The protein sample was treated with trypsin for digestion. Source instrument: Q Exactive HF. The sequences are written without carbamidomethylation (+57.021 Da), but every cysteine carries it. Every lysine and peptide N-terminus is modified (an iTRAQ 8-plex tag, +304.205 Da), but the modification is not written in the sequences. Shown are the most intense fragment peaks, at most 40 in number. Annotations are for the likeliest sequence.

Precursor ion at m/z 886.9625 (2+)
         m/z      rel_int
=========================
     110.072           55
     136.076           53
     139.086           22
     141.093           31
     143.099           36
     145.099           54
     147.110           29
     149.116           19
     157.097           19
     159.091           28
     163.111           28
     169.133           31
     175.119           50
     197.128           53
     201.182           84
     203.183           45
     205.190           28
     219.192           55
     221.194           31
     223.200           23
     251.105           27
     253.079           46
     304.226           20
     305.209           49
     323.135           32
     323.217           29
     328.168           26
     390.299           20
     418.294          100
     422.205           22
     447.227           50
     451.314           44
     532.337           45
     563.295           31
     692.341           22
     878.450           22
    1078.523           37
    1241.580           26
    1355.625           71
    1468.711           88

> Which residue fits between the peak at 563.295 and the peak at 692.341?
Subtraction gives 129.046, which matches the residue mass of glutamate (E) (129.043).

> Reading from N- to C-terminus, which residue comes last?
Arginine, written R.

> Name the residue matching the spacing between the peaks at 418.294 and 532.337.
The gap comes to 114.043. The residue that fits is asparagine (N), residue mass 114.043.

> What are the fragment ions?
  175.12 y(1)
  563.30 y(5)
  692.34 y(6)
  1078.52 y(10)
  1241.58 y(11)
  1355.63 y(12)
  418.29 b(1)
  532.34 b(2)
  390.30 a(1)
  878.45 prec-NH3++
  136.08 imm(Y)

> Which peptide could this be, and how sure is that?
LNYGSLEETMVGR
Reliability: firm, 99%
Not ruled out: none in contention

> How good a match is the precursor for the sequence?
The calculated m/z comes out at 886.9613, for an error of +1.3 ppm.

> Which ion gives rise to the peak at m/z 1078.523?
The ion y(10) gives the peak at m/z 1078.523; it corresponds to the last 10 residues (GSLEETMVGR), charge 1+.

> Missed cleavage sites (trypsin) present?
Missed sites: 0.

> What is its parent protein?
Hemolymph clottable protein (A8DR94), residues 149 to 161; number of other genes with the same peptide: 1.